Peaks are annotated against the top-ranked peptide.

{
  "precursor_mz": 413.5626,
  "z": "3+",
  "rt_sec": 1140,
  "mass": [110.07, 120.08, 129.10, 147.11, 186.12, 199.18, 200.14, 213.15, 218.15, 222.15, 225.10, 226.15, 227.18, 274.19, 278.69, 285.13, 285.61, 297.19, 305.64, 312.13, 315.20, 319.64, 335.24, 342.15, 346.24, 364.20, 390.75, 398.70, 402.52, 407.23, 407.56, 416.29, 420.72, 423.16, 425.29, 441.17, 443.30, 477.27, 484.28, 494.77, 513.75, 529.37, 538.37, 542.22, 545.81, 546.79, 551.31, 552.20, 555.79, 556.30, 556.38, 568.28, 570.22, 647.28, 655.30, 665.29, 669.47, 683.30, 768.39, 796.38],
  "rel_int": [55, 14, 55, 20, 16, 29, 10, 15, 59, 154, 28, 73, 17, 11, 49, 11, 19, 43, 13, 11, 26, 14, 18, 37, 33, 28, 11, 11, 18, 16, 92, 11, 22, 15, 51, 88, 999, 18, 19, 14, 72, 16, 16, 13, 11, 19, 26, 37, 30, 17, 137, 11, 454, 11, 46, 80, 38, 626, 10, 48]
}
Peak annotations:
147.11 y1+ +K
218.15 y2+ +A
346.24 y3+ +K
443.30 y4+ +P
222.15 y4++
556.38 y5+ +L
278.69 y5++
669.47 y6+ +L
335.24 y6++
551.31 y10++
225.10 b2+ +HS
312.13 b3+ +S
441.17 b4+ +E
570.22 b5+ +E
285.61 b5++
683.30 b6+ +L
342.15 b6++
796.38 b7+ +L
398.70 b7++
546.79 b10++ +PKA
129.10 y1-H2O+
200.14 y2-H2O+
425.29 y4-H2O+
390.75 y7-H2O++
423.16 b4-H2O+
552.20 b5-H2O+
665.29 b6-H2O+
542.22 a5+
655.30 a6+
768.39 a7+
407.56 p-H2O+++
199.18 internal-LL-CO
226.15 internal-PK
227.18 internal-LL
297.19 internal-PKA
110.07 imm. H
Suggested sequence: HSSEELLPKAK [99%]
Chemical formula: C54H91N15O18
Theoretical neutral mass: 1237.6667 Da
Explained intensity: 89%
Cleavages seen: 10 of 10
Measured neutral mass: 1237.666 Da

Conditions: The sample: run type: standard. The peptide ions were fragmented by HCD. Material: synthetic peptides.